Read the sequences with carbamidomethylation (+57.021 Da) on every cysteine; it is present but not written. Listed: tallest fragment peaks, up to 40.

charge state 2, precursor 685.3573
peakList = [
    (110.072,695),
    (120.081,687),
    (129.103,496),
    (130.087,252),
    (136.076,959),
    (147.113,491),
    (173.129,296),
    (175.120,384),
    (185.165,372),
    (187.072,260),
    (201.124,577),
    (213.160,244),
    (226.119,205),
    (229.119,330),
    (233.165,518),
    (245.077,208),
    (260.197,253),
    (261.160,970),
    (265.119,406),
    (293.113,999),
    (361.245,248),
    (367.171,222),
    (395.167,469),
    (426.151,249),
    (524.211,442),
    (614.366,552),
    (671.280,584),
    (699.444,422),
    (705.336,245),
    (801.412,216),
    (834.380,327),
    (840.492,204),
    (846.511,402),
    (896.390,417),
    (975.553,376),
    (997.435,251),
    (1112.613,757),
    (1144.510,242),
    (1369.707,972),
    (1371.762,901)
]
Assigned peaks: 110.072 Imm-H, 120.081 Imm-F, 129.103 y1-H2O, 130.087 y1-NH3, 147.113 y1, 187.072 b2, 260.197 y2, 361.245 y3, 367.171 a4, 395.167 b4, 524.211 b5, 671.280 b6, 699.444 y6, 846.511 y7, 896.390 b8, 975.553 y8, 1112.613 y9, 1369.707 precursor
Top hit: DAAHEFPQLTIK
Chance of being right: 99%
Theoretical neutral mass: 1368.7038 Da
Mass error: -2.7 ppm
Cleavages seen: 9 of 11
Species: Sordaria macrospora
Observed mass: 1368.700 Da
Stretches of unproven order: D1-A2, P7-Q8

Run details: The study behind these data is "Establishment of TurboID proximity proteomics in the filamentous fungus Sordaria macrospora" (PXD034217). Sample origin: Sordaria macrospora. The sample: material: mycelium; medium: Sordaria Westergaard's medium with 50 nM biotin and 40 mg/L arginine; time: 4 days growth; treatment: biotin boost 10 µM, 30 min; extract: biotin affinity purification (Strep-Tactin). For digestion, trypsin was used. MS instrument: Q Exactive HF. Note that fragments of known charge are reported as if singly charged.